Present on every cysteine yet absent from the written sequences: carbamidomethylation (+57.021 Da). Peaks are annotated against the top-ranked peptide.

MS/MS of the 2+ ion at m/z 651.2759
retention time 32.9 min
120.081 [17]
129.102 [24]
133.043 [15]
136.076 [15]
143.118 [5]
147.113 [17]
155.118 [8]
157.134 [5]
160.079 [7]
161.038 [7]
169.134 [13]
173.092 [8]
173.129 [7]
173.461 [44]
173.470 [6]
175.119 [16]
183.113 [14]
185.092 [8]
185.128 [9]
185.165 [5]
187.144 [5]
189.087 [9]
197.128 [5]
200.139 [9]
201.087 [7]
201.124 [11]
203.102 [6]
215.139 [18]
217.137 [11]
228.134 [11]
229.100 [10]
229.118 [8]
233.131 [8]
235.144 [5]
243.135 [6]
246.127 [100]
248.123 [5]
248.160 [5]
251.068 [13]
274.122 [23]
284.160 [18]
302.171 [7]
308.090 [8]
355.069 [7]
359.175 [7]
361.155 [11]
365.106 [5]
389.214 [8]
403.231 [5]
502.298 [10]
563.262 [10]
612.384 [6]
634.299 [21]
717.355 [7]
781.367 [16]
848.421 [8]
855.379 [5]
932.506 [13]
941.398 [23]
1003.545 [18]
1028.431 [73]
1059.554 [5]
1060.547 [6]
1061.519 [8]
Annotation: 175.119 y(1) | 403.231 y(3) | 563.262 y(4) | 634.299 y(5) | 781.367 y(6) | 941.398 y(7) | 1028.431 y(8) | 274.122 b(2) | 361.155 b(3) | 133.043 a(1) | 246.127 a(2) | 120.081 immonium F
Sequence: CLSCFACVER
Confidence: 99%
Mods: only the fixed ones
Molecular formula: C52H84N16O17S3
Monoisotopic mass: 1300.5362 Da
Mass error: +0.8 ppm
Explained intensity: 40%
Backbone bonds with an ion: 7 of 9

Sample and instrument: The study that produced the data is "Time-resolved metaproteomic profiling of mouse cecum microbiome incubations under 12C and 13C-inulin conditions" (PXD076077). Proteins were cut into peptides with trypsin. Note that the data were acquired on Orbitrap Fusion with HCD fragmentation.